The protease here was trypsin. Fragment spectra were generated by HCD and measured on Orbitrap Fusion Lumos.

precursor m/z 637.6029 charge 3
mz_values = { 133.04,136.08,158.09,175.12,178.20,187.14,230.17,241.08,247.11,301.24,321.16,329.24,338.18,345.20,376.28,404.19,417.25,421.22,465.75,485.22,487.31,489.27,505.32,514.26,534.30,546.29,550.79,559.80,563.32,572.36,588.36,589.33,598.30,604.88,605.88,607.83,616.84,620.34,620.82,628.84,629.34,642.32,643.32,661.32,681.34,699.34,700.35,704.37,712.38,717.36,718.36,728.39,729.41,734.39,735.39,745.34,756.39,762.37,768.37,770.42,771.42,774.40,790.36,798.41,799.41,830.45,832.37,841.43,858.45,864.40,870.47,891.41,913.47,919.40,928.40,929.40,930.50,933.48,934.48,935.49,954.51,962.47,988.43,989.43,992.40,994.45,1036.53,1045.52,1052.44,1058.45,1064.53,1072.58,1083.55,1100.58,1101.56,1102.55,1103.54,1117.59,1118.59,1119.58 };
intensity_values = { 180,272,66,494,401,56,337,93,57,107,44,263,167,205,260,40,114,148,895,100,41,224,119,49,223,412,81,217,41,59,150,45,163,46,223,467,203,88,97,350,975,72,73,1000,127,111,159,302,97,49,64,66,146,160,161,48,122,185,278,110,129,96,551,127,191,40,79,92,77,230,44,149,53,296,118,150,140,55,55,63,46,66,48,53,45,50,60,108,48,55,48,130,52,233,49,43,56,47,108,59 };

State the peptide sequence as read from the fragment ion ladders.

The precursor, m/z 637.6029 with charge state 3+, has neutral mass 1909.787 Da.

Start at 19.018 (water plus a proton) and follow the y series from the C-terminus:
y1 175.12: +156.10 = R
y2 338.18: +163.06 = Y
y3 485.22: +147.04 = M(+15.99)
y4 598.30: +113.08 = L/I
y5 745.34: +147.04 = M(+15.99)
y6 832.37: +87.03 = S
y7 992.40: +160.03 = C(+57.02)
The gap from the last y ion to the whole peptide (MH+) is 918.39, which corresponds to a gap (residues unknown)

b ladder, read from the N-terminal end, beginning with a proton (1.007):
b1 329.24: +328.23 = V with the terminal +229.16
b2 489.27: +160.03 = C(+57.02)
b3 546.29: +57.02 = G
b4 661.32: +115.03 = D
b5 790.36: +129.04 = E
b6 919.40: +129.04 = E

The peptide matched here is (tmt)-VC(cam)GDEEC(cam)SM(ox)LM(ox)YR; its mass is calculated as 1909.788 Da. Telling L from I takes more than these masses.

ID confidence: 99%
Annotated peaks: 133.04 is C(cam) immonium, 136.08 is Y immonium, 158.09 is y1-NH3, 175.12 is y1, 230.17 is intact tag, 301.24 is a1, 321.16 is y2-NH3, 329.24 is b1, 338.18 is y2, 421.22 is y3-CH4SO, 485.22 is y3, 489.27 is b2, 534.30 is y4-CH4SO, 546.29 is b3, 598.30 is y4, 661.32 is b4, 681.34 is y5-CH4SO, 745.34 is y5, 762.37 is a5, 768.37 is y6-CH4SO, 790.36 is b5, 832.37 is y6, 891.41 is a6, 919.40 is b6, 928.40 is y7-CH4SO, 992.40 is y7